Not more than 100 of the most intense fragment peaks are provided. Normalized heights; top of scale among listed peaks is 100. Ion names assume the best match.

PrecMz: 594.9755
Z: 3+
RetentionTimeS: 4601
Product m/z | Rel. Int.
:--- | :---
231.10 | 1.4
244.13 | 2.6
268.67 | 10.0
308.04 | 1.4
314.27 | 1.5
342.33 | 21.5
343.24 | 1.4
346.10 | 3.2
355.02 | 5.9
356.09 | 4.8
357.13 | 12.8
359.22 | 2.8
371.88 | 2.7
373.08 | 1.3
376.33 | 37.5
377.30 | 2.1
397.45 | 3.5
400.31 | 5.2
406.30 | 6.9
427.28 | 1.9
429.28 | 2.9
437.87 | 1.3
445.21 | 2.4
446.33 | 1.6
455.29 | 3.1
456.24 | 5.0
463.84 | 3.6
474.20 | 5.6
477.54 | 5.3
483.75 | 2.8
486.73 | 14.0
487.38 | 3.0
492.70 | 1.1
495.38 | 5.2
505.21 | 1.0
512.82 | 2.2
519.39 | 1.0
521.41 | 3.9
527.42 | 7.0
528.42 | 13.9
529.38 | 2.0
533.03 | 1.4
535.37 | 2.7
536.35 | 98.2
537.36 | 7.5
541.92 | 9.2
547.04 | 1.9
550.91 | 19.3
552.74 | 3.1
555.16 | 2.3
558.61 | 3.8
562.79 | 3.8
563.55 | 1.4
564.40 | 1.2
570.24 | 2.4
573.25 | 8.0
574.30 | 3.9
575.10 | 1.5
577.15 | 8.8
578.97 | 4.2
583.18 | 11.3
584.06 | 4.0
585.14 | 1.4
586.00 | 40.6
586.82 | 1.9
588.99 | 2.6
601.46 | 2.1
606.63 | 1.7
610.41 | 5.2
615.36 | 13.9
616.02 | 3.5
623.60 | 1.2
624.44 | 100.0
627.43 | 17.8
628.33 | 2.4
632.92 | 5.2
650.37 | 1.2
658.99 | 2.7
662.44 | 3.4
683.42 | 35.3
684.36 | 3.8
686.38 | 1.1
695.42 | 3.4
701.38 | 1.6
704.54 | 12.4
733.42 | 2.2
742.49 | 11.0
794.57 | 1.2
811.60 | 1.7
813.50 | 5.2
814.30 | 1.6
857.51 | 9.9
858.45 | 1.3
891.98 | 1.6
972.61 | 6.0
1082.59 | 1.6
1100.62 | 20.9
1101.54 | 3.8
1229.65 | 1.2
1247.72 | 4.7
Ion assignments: 376.33 (y1 +K(+229.16)); 536.35 (y2 +C(+57.02)); 268.67 (y2^2+); 683.42 (y3 +F); 342.33 (y3^2+); 406.30 (y4^2+ +Q); 463.84 (y5^2+ +D); 521.41 (y6^2+ +D); 578.97 (y7^2+ +D); 400.31 (b2 +(+229.16)-AV); 528.42 (b3 +Q); 627.43 (b4 +V); 742.49 (b5 +D); 371.88 (b5^2+); 857.51 (b6 +D); 429.28 (b6^2+); 972.61 (b7 +D); 486.73 (b7^2+); 1100.62 (b8 +Q); 550.91 (b8^2+); 1247.72 (b9 +F); 624.44 (b9^2+); 704.54 (b10^2+ +C(+57.02)); 610.41 (b4-NH3); 541.92 (b8-H2O^2+); 615.36 (b9-H2O^2+); 695.42 (b10-H2O^2+); 377.30 (y1 M+1); 529.38 (b3 M+1); 537.36 (y2 M+1); 684.36 (y3 M+1); 858.45 (b6 M+1); 1101.54 (b8 M+1)
Shortlist:
#1 (+229.16)-AVQVDDDQFC(+57.02)K(+229.16), 99%
Mods: a TMT 6/10/11-plex tag on the N-terminus, carbamidomethylation on C10 and a TMT 6/10/11-plex tag on K11; Calculated monoisotopic mass: 1781.9024 Da; Precursor error: +1.3 ppm; Organism: Homo sapiens; Neutral mass: 1781.905 Da; Order not fixed by the main ion series: A1-V2

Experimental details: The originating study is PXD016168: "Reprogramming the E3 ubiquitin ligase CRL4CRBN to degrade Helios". Origin (species): Homo sapiens. Sample details: run type: fraction series; strain: Jurkat; material: cells; health: T-cell acute lymphoblastic leukemia cell line; time: 4 hours; tmt channels: vehicle (DMSO) x3, ALV1 1 µM, ALV2 1 µM; fraction: 13. The proteins were cleaved with trypsin. Fragmentation: CID; instrument: Orbitrap Fusion Lumos. The fragment scans are low resolution (about ±0.5 m/z).